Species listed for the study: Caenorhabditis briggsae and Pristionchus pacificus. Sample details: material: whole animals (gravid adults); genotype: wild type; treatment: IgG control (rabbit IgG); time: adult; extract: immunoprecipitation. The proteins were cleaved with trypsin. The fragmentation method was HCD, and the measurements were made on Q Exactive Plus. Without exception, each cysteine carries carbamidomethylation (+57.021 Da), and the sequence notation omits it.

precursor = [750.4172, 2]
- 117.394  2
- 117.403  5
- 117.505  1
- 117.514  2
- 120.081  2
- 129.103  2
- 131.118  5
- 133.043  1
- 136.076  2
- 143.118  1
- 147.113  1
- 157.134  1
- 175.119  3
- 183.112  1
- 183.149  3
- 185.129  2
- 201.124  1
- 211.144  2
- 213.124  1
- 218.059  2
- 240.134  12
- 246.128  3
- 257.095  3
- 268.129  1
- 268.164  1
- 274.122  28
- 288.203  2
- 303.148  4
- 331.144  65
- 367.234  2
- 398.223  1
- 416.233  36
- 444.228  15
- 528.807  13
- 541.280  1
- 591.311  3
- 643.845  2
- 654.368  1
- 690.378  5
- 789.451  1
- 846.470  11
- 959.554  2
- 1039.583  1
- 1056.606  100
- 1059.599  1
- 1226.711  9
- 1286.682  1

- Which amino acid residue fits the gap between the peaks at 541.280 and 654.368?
  The interval measures 113.088 and matches leucine or isoleucine (L/I), residue mass 113.084.

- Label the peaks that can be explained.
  [(175.119, "y1"), (288.203, "y2"), (591.311, "y5"), (690.378, "y6"), (789.451, "y7"), (846.470, "y8"), (959.554, "y9"), (1056.606, "y10"), (528.807, "y10++"), (1226.711, "y12"), (274.122, "b2"), (331.144, "b3"), (444.228, "b4"), (541.280, "b5"), (654.368, "b6"), (1039.583, "y10-NH3"), (246.128, "a2"), (303.148, "a3"), (416.233, "a4"), (183.149, "internal-IP-CO"), (211.144, "internal-IP"), (218.059, "internal-CG"), (268.164, "internal-GIP"), (367.234, "internal-PIGV"), (133.043, "immonium C(cam)")]

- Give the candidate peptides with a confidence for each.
  LCGIPIGVVSSELR
Probability: 99%

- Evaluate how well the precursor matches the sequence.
  The theoretical value, m/z 750.4162, yields a relative error of +1.4 ppm.